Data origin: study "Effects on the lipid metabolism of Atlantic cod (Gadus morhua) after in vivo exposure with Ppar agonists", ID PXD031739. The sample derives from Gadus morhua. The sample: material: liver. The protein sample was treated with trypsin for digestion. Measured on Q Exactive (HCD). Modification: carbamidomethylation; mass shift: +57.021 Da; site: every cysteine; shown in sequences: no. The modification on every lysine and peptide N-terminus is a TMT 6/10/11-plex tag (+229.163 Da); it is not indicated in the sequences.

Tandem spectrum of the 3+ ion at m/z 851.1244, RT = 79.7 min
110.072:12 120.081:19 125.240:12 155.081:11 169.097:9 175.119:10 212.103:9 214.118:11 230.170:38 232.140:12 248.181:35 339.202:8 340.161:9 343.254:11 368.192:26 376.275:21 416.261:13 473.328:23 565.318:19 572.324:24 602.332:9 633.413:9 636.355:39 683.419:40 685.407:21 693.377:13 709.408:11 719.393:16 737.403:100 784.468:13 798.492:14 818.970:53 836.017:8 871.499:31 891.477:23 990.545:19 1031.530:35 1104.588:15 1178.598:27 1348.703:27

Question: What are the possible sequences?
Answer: STFATPGVNVGLFCSTPAVAIGR
Match probability: 0.99

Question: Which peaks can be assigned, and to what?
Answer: 175.12: y1, 232.14: y2, 416.26: y4, 683.42: y7, 784.47: y8, 871.50: y9, 1031.53: y10, 1178.60: y11, 1348.70: y13, 565.32: b3, 636.36: b4, 737.40: b5, 891.48: b7, 990.55: b8, 1104.59: b9, 719.39: b5-H2O, 709.41: a5, 155.08: int(PG), 169.10: int(PA), 214.12: int(VN), 339.20: int(PAVA), 368.19: int(PGVN), 120.08: immonium F, 230.17: tag ion